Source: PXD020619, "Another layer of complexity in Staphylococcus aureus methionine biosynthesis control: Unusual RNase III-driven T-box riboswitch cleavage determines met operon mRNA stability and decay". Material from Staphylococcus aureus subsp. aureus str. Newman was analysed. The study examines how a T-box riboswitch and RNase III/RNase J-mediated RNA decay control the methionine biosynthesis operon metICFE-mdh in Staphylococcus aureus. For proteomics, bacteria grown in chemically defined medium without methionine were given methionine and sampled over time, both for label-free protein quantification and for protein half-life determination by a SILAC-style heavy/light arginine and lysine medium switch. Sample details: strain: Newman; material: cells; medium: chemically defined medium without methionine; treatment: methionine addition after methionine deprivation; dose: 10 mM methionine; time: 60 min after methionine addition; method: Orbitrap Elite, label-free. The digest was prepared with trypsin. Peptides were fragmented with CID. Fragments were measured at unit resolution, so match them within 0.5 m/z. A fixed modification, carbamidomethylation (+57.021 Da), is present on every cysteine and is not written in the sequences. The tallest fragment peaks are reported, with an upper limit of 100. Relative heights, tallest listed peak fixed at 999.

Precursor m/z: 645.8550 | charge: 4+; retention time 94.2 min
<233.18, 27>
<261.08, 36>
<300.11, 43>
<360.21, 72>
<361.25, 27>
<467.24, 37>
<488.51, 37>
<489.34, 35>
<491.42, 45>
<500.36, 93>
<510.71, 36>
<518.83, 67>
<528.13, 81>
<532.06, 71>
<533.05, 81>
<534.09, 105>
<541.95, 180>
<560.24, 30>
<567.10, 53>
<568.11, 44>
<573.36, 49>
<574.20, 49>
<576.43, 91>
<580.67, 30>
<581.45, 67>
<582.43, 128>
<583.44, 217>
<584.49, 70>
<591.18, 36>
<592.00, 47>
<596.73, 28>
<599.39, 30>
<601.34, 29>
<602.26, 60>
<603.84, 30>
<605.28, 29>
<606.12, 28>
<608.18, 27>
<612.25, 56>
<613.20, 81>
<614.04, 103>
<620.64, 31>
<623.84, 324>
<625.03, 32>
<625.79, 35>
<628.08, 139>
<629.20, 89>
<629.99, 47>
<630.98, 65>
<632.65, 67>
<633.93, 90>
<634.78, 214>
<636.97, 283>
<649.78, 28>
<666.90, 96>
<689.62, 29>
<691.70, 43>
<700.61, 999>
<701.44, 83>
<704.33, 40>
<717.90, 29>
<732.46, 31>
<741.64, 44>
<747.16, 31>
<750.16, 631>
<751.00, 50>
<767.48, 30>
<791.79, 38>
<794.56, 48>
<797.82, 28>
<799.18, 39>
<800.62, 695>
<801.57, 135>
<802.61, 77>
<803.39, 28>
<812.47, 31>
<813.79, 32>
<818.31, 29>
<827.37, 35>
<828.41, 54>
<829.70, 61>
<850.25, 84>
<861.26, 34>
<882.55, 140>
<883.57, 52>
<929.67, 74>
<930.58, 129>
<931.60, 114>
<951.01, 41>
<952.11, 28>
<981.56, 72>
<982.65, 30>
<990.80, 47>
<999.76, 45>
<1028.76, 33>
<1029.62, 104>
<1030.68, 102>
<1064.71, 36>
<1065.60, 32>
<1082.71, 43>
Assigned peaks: y11^2 (576.43); y13^2 (700.61); y14^2 (750.16); y14^3 (500.36); y15^2 (800.62); y15^3 (534.09); y16^2 (850.25); y19^3 (666.90); b5 (583.44); b7 (767.48); b8 (882.55); b9 (981.56); b10 (1082.71); b10^2 (541.95); b5 isotope (584.49); b8 isotope (883.57); b9 isotope (982.65)
Best candidate: KIIDIPSDVTVTFDGNHVTVKGPK
Certainty: 99%
Molecular formula: C116H190N30O36
Mass error: -1.9 ppm
Order not fixed by the main ion series: K1-I5, P6-S7, T12-F13, D14-K24